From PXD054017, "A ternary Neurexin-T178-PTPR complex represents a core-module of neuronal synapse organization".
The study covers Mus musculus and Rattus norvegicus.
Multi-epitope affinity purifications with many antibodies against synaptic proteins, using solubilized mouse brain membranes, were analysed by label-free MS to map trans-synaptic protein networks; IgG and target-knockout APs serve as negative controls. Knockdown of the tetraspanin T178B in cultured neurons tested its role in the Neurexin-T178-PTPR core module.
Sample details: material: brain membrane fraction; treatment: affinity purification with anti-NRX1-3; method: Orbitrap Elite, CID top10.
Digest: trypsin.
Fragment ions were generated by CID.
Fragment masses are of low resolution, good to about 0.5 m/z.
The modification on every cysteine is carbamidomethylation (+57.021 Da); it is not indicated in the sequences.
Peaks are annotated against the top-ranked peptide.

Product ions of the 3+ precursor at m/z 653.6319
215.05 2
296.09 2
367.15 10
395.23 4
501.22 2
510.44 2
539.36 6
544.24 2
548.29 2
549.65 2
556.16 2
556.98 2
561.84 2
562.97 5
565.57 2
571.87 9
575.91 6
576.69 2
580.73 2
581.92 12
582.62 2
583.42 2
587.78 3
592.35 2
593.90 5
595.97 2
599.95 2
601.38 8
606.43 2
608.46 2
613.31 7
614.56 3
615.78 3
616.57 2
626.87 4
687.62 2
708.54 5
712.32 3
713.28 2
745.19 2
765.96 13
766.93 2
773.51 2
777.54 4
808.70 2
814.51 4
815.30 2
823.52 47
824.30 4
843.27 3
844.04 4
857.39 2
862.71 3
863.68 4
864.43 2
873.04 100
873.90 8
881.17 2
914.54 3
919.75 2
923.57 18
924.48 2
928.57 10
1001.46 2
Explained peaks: 215.05 [b2], 501.22 [y9^2], 544.24 [b5], 601.38 [y11^2], 613.31 [y5], 708.54 [y13^2], 712.32 [y6], 765.96 [y14^2], 823.52 [y15^2], 843.27 [y7], 873.04 [y16^2], 923.57 [y17^2], 1001.46 [y9]
Top hit: LTVDDDVAEGTMVGDHT(fo)R
Confidence: likely, 80%
Precursor neutral mass: 1957.874 Da